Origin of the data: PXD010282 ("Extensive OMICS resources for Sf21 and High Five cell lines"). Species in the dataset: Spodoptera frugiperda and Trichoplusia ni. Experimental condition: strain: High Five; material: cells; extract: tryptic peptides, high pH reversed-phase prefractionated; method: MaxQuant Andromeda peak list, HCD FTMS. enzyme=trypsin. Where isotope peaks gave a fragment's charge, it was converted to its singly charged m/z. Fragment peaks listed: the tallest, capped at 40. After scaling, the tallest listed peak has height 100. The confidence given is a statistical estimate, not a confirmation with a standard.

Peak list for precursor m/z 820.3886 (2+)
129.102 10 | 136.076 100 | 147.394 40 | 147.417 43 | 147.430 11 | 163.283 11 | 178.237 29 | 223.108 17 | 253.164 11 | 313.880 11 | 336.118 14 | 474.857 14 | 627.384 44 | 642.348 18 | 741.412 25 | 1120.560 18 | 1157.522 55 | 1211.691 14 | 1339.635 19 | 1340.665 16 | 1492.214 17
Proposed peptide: KLEAAEVEDGDLSYT, 0.60
Neutral mass: 1638.763 Da
Labelled peaks: 136.076 imm(Y), 642.348 b6, 741.412 b7, 1157.522 b11, 1339.635 b13-18